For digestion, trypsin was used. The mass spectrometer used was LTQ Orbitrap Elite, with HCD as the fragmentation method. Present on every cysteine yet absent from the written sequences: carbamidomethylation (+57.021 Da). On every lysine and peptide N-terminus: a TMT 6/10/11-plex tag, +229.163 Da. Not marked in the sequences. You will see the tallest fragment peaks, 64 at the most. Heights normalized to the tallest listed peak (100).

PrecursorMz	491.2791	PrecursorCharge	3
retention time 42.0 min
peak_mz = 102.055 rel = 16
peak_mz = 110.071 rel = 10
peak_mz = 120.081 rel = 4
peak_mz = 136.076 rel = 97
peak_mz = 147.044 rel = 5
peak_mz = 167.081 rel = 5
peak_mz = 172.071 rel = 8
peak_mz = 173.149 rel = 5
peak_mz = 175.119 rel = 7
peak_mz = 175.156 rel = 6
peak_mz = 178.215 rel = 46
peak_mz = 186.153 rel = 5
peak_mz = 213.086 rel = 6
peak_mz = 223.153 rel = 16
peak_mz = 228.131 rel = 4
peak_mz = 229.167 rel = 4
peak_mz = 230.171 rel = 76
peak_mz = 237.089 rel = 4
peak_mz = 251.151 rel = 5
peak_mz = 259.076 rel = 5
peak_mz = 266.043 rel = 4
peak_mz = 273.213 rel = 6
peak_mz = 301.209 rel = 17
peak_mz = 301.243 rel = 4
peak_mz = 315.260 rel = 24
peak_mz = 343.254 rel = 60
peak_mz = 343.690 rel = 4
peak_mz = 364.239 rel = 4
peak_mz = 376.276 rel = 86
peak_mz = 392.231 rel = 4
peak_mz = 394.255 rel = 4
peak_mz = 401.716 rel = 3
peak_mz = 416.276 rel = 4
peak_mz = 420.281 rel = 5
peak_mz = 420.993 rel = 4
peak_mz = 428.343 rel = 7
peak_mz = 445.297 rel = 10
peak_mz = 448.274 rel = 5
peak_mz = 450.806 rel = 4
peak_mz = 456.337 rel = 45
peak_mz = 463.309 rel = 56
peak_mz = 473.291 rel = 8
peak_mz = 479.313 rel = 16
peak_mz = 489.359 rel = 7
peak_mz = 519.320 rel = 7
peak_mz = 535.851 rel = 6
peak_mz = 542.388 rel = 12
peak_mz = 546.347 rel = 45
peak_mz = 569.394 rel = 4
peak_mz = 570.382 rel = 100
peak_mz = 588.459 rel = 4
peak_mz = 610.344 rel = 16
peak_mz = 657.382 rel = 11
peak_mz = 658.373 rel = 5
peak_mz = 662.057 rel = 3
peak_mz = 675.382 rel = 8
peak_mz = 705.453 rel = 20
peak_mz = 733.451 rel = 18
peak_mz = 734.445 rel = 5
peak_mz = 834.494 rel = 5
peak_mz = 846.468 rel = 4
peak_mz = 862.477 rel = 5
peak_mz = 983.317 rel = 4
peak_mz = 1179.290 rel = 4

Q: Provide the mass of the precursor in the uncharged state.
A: With 1.00728 as the proton mass, (m/z − 1.00728) × 3 = 1470.815 Da.

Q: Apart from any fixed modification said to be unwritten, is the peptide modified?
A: Yes, as follows: oxidation on M6.

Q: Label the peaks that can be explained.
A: 376.28 y1+, 463.31 y2+, 610.34 y3+, 343.25 b1+, 456.34 b2+, 570.38 b3+, 733.45 b4+, 445.30 y2-H2O+, 223.15 y2-H2O++, 546.35 y3-CH4SO+, 315.26 a1+, 428.34 a2+, 542.39 a3+, 705.45 a4+, 102.06 immonium E, 136.08 immonium Y, 230.17 cleaved tag

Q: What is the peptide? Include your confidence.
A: LINYEM[Oxidation]SK
Conf.: high, 99%

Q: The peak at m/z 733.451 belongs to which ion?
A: At m/z 733.451 the ion is b4+, which denotes the first 4 residues (LINY), charge 1+.